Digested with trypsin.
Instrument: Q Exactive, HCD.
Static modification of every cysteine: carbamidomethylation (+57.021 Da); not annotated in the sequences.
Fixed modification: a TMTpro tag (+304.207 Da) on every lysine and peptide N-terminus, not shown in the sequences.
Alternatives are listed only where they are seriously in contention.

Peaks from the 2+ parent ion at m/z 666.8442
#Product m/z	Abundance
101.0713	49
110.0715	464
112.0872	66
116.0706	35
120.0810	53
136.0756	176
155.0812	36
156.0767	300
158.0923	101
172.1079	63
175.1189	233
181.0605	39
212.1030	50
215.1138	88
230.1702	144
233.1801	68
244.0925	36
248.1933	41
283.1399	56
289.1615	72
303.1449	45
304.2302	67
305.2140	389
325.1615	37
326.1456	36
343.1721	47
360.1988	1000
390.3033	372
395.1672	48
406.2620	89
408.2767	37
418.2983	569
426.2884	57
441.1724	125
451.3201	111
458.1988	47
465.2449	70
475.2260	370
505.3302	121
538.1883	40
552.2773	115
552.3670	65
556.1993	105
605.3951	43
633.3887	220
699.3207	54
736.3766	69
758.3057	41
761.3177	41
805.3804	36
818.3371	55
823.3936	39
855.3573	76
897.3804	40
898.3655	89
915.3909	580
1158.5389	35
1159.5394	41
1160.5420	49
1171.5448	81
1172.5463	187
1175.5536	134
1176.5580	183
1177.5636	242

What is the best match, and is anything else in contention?
LPGGGGDDGAGR [99%]

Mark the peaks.
112.0872 (immonium R-NH3) | 155.0812 (PG internal) | 158.0923 (y1-NH3) | 175.1189 (y1) | 212.1030 (PGG internal) | 215.1138 (y2-NH3) | 244.0925 (DGA internal) | 305.2140 (cleaved tag) | 326.1456 (PGGGG internal) | 343.1721 (y4-NH3) | 360.1988 (y4) | 390.3033 (a1) | 418.2983 (b1) | 441.1724 (PGGGGD internal) | 458.1988 (y11²⁺) | 475.2260 (y5) | 761.3177 (y9) | 818.3371 (y10) | 897.3804 (y11-H2O) | 898.3655 (y11-NH3) | 915.3909 (y11)

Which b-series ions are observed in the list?
b1.